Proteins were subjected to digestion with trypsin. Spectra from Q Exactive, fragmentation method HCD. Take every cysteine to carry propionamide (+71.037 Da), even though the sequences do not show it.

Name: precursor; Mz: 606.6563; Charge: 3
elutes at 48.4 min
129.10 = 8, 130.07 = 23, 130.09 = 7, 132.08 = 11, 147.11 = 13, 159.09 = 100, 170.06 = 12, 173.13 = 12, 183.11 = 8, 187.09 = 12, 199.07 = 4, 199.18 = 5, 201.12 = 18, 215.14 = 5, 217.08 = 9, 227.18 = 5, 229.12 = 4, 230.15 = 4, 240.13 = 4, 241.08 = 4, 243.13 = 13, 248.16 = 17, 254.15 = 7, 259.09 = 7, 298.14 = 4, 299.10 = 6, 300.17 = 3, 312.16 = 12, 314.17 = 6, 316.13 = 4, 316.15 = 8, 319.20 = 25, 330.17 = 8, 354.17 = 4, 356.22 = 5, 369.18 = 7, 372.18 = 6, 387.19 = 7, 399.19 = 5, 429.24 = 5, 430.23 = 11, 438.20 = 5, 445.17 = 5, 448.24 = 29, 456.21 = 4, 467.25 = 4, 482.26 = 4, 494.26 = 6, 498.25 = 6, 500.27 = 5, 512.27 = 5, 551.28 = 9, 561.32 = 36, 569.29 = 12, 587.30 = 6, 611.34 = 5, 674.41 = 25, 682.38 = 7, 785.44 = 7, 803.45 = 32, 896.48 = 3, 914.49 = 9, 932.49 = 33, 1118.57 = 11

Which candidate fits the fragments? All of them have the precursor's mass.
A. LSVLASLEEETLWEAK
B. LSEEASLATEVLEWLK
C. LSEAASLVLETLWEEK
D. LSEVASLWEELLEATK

D
Matching b and y ions: 2 for A, 3 for B, 3 for C and 14 for D.

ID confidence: confident
Annotation: y(1)-H2O at 129.10 | y(1)-NH3 at 130.09 | y(1) at 147.11 | W immonium at 159.09 | a(2) at 173.13 | b(2)-H2O at 183.11 | SE-H2O internal at 199.07 | LL-CO internal at 199.18 | b(2) at 201.12 | EL-CO internal at 215.14 | SE internal at 217.08 | LL internal at 227.18 | EV internal at 229.12 | y(2)-H2O at 230.15 | EE-H2O internal at 241.08 | EL internal at 243.13 | y(2) at 248.16 | EE internal at 259.09 | SEV-H2O internal at 298.14 | LW internal at 300.17 | b(3)-H2O at 312.16 | LEA internal at 314.17 | SEV internal at 316.15 | y(3) at 319.20 | b(3) at 330.17 | EEL-H2O internal at 354.17 | ELL internal at 356.22 | EEL internal at 372.18 | SEVA internal at 387.19 | b(4) at 429.24 | y(4)-H2O at 430.23 | WEE internal at 445.17 | y(4) at 448.24 | b(5)-H2O at 482.26 | b(5) at 500.27 | y(9)-NH3^2 at 551.28 | y(5) at 561.32 | b(6)-H2O at 569.29 | b(6) at 587.30 | y(6) at 674.41 | b(7)-H2O at 682.38 | y(7)-H2O at 785.44 | y(7) at 803.45 | y(8)-H2O at 914.49 | y(8) at 932.49 | y(9) at 1118.57